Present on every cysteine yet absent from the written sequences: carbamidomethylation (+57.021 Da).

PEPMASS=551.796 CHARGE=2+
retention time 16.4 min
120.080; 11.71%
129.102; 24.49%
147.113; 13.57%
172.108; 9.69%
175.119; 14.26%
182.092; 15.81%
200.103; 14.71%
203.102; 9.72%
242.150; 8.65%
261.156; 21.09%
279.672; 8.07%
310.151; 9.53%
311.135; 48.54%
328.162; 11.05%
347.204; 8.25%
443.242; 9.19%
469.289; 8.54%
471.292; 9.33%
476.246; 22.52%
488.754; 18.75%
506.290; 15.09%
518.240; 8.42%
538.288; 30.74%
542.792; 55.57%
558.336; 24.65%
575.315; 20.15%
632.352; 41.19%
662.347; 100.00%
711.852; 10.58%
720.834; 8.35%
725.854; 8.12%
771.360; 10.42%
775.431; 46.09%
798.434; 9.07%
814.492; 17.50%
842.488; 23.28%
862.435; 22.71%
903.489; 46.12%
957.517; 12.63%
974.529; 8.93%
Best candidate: QAQISVETAR, 99%
Mods: none; Chemical formula: C45H79N15O17; Bond coverage: 8 of 9; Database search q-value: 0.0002; Measured neutral mass: 1101.577 Da; Stretches of unproven order: T8-A9
Assignments:
120.080; 11.71% "n/a"
129.102; 24.49% "n/a"
147.113; 13.57% "n/a"
172.108; 9.69% "a(2)"
175.119; 14.26% "y(1)"
182.092; 15.81% "b(2)-H2O"
200.103; 14.71% "b(2)"
203.102; 9.72% "n/a"
242.150; 8.65% "QI internal"
261.156; 21.09% "n/a"
279.672; 8.07% "n/a"
310.151; 9.53% "b(3)-H2O"
311.135; 48.54% "b(3)-NH3"
328.162; 11.05% "b(3)"
347.204; 8.25% "y(3)"
443.242; 9.19% "y(8)-H2O^2"
469.289; 8.54% "n/a"
471.292; 9.33% "n/a"
476.246; 22.52% "y(4)"
488.754; 18.75% "n/a"
506.290; 15.09% "n/a"
518.240; 8.42% "n/a"
538.288; 30.74% "n/a"
542.792; 55.57% "prec-H2O^2"
558.336; 24.65% "n/a"
575.315; 20.15% "y(5)"
632.352; 41.19% "n/a"
662.347; 100.00% "y(6)"
711.852; 10.58% "n/a"
720.834; 8.35% "n/a"
725.854; 8.12% "n/a"
771.360; 10.42% "n/a"
775.431; 46.09% "y(7)"
798.434; 9.07% "n/a"
814.492; 17.50% "n/a"
842.488; 23.28% "n/a"
862.435; 22.71% "n/a"
903.489; 46.12% "y(8)"
957.517; 12.63% "n/a"
974.529; 8.93% "y(9)"

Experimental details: The digestion used trypsin. Which instrument and fragmentation? LTQ Orbitrap and HCD.